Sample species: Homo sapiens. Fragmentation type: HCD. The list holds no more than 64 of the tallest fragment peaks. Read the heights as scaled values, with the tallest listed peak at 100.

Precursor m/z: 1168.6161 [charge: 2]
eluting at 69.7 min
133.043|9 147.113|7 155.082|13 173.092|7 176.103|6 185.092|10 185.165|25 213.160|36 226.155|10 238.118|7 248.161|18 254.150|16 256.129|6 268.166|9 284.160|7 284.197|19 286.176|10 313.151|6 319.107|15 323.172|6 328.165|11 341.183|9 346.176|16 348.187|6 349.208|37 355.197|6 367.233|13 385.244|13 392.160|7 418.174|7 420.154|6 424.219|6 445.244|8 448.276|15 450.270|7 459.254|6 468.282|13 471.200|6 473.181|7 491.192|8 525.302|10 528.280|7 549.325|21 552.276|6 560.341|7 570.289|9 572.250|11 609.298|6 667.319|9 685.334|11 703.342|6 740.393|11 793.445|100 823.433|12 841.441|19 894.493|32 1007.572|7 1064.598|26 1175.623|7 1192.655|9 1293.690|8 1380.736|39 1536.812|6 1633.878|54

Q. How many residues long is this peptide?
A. Number of residues: 23.

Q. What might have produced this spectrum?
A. VLATTGC[+57.0215]PGVSTQGLTPFTVTTK
Chance of being right: 0.99

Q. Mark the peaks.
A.
y1+ 147.113
y2+ 248.161
y3+ 349.208
y4+ 448.276
y5+ 549.325
y7+ 793.445
y8+ 894.493
y9+ 1007.572
y10+ 1064.598
y11+ 1192.655
y13+ 1380.736
y16+ 1633.878
b2+ 213.160
b3+ 284.197
b4+ 385.244
b7+ 703.342
y11-NH3+ 1175.623
b4-H2O+ 367.233
b5-H2O+ 468.282
b6-H2O+ 525.302
b7-H2O+ 685.334
a2+ 185.165
PG internal 155.082
AT internal 173.092
PGV internal 254.150
LAT-H2O internal 268.166
LAT internal 286.176
TGC[+57.0215] internal 319.107
TPF-H2O internal 328.165
PGVS internal 341.183
TPF internal 346.176
TTGC[+57.0215] internal 420.154
PFTV internal 445.244
PGVSTQ internal 570.289
imm(C(cam)) 133.043

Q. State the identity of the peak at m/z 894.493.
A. m/z 894.493 represents y8+, namely the last 8 residues (TPFTVTTK), charge 1+.

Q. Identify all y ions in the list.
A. y1, y2, y3, y4, y5, y7, y8, y9, y10, y11, y13 and y16.